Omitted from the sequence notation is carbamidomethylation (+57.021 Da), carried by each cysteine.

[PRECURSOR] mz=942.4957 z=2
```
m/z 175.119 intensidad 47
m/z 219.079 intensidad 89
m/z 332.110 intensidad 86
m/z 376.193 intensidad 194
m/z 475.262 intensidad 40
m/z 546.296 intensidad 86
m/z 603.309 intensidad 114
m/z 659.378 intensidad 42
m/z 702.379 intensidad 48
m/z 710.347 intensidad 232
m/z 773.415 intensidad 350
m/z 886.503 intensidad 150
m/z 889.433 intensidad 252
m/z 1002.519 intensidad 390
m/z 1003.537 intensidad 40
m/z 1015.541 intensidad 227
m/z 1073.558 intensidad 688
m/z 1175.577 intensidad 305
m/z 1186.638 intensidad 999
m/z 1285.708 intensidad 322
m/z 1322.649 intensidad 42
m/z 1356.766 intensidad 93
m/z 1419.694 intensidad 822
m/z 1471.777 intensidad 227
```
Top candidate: GLNGADAVLALDDIAVSNR, 99%
PTMs: none; Calculated monoisotopic mass: 1882.9749 Da; Error: +1.1 ppm; Share of listed intensity explained: 56%; From protein: Probable cytosol aminopeptidase (pepA, Q88P73); Position in protein: 102-120; Stretches of unproven order: G1-A5, D6-A7, S17-N18
Assigned peaks: y1 (175.119), y3 (376.193), y4 (475.262), y5 (546.296), y6 (659.378), y8 (889.433), y9 (1002.519), y10 (1073.558), y11 (1186.638), y12 (1285.708), y14 (1471.777)

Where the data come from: The biological source of the sample is Pseudomonas putida KT2440. Sample conditions: strain: PaW85 (KT2440 isogenic); material: whole cells; genotype: truA deletion; medium: M9 glucose + casamino acids; time: mid-log phase. Peptides were generated by digestion with trypsin. Note that the instrument was LTQ Orbitrap XL.